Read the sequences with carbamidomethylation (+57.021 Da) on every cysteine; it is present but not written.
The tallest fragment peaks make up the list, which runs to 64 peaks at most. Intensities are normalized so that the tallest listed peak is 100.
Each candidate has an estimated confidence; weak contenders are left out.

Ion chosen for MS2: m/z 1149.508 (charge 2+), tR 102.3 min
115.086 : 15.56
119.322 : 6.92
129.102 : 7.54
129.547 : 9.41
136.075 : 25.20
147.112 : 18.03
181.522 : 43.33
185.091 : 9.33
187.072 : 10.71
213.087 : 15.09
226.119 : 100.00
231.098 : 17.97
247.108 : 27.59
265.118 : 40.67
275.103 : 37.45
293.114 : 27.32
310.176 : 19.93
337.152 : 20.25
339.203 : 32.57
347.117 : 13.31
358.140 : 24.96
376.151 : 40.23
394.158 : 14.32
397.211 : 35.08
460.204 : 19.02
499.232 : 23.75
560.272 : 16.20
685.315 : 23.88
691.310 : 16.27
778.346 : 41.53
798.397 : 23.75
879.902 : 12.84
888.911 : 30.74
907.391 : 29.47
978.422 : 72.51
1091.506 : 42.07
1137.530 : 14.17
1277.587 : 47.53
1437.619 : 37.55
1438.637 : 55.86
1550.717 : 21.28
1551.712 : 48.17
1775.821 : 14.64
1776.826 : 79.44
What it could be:
* EYTEPQLCWIAESMYSYK | 0.99
Calculated mass: 2297.0021 Da | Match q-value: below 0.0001 | Species: Toxoplasma gondii | Precursor neutral mass: 2297.001 Da | Order taken from the database: E1-Y2, P5-Q6
Annotation:
- y1, 147.11
- y2, 310.18
- y3, 397.21
- y4, 560.27
- y5, 691.31
- y6, 778.35
- y7, 907.39
- y8, 978.42
- y9, 1091.51
- y10, 1277.59
- y11, 1437.62
- y12, 1550.72
- y14, 1775.82
- b2, 293.11
- b3, 394.16
- y1-H2O, 129.10
- y14-NH3^2, 879.90
- b2-H2O, 275.10
- b3-H2O, 376.15
- a2, 265.12
- TE-H2O internal, 213.09
- PQ internal, 226.12
- TE internal, 231.10
- PQL internal, 339.20
- CW internal, 347.12
- LCW internal, 460.20
- PQLC internal, 499.23
- PQLCW internal, 685.32
- PQLCWI internal, 798.40
- Imm-Y, 136.08

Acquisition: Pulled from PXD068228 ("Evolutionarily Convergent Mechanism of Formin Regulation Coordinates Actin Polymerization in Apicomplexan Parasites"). The analysed material came from Toxoplasma gondii ME49. The sample: strain: ME49; extract: in-gel tryptic digest. The digest was prepared with trypsin. The spectra were recorded on Orbitrap Eclipse.